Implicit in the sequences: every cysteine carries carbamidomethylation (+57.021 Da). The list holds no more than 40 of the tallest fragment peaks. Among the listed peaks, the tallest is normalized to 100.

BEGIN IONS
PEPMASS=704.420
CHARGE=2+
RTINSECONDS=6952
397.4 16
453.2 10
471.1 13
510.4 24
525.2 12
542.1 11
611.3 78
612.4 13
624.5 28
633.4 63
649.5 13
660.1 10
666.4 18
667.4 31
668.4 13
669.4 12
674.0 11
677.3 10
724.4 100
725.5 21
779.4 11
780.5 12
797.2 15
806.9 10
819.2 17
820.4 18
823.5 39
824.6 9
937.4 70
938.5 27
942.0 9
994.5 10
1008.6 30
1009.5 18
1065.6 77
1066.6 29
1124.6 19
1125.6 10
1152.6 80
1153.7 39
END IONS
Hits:
#1 AALSGANVLTLIEK[+8.0142] - 0.99
Formula: C56[13C]6H110N14[15N]2O20
Monoisotopic mass: 1406.8224 Da
Cleavages seen: 11 of 13
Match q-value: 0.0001
Protein match: Prolow-density lipoprotein receptor-related protein 1 (LRP1, Q07954)
Location: 2361-2374
Peaks accounted for:
* 397.4 = y3
* 453.2 = b6-H2O
* 471.1 = b6
* 510.4 = y4
* 611.3 = y5
* 612.4 = y5 iso1
* 633.4 = y12++
* 666.4 = b8-H2O
* 724.4 = y6
* 725.5 = y6 iso1
* 779.4 = b9-H2O
* 823.5 = y7
* 824.6 = y7 iso1
* 937.4 = y8
* 938.5 = y8 iso1
* 994.5 = b11-NH3
* 1008.6 = y9
* 1009.5 = y9 iso1
* 1065.6 = y10
* 1066.6 = y10 iso1
* 1124.6 = b12
* 1125.6 = b12 iso1
* 1152.6 = y11
* 1153.7 = y11 iso1

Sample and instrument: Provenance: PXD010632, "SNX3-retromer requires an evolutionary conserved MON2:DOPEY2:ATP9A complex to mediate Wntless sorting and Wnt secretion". This one is from Homo sapiens. Conditions of this sample: strain: RPE-1; material: cell lysate; extract: GFP nanotrap immunoprecipitation; silac channels: GFP (light), GFP-SNX3 (medium), GFP-SNX12 (heavy). Proteins were proteolysed with trypsin. These are CID spectra acquired on LTQ Orbitrap Velos. The fragment scans are low resolution (about ±0.5 m/z).